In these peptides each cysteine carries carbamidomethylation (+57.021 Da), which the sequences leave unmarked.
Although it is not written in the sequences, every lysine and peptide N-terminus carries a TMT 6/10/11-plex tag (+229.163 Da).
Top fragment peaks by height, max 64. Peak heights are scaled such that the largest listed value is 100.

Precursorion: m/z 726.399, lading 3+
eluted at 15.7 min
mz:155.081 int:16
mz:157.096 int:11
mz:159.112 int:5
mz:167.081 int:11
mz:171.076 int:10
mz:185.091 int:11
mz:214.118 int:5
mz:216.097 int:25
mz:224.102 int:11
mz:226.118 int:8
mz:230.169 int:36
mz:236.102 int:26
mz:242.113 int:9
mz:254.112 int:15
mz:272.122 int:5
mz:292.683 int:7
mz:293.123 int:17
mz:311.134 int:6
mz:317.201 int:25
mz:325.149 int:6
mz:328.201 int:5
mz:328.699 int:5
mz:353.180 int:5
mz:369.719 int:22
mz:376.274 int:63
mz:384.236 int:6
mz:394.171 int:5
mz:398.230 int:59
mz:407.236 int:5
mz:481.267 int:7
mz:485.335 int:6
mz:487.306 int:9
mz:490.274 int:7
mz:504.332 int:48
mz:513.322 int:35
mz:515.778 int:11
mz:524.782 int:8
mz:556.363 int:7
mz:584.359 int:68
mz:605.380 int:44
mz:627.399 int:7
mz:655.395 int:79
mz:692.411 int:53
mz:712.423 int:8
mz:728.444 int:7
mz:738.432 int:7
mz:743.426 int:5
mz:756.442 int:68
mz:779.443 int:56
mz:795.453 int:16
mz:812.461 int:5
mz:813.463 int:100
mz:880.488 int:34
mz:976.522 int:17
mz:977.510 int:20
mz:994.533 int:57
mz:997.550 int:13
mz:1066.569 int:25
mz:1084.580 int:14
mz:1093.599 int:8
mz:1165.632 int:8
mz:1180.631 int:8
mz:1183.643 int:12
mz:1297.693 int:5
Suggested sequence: SPVAATGPSSVNTSSTQK (near certain, 99%)
PTMs: only the fixed ones; Share of listed intensity explained: 81%; Protein match: Activity dependent neuroprotector homeobox (ADNP, A0A8V0YNF3); Position in protein: 547-564; Species: Gallus gallus; Precursor neutral mass: 2176.175 Da; Order not shown by the fragments: P2-V3, P8-S9
Matched peaks: 813.463 b7 | 655.395 b5 | 584.359 b4 | 756.442 b6 | 376.274 y1 | 994.533 y7 | 779.443 y5 | 692.411 y4 | 504.332 y2 | 605.380 y3 | 230.169 tag ion | 513.322 b3 | 880.488 y6 | 317.201 b1 | 1066.569 b10-H2O | 216.097 int. NT | 977.510 y7-NH3 | 976.522 y7-H2O | 795.453 b7-H2O | 155.081 int. GP | 254.112 int. PSS-H2O | 1084.580 b10 | 997.550 b9 | 1183.643 b11 | 157.096 int. PS-CO | 167.081 int. PS-H2O | 224.102 int. GPS-H2O | 185.091 int. PS | 487.306 y2-NH3 | 242.113 int. GPS | 1165.632 b11-H2O | 1093.599 y8 | 1180.631 y9 | 627.399 a5 | 728.444 a6 | 738.432 b6-H2O | 556.363 a4 | 214.118 int. VN | 272.122 int. PSS | 1297.693 b12

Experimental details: Sample origin: Gallus gallus. Experimental condition: strain: specific-pathogen-free chicken; material: bursa of Fabricius; fraction: 8. Proteolysis: trypsin. Setup: Q Exactive Plus, HCD.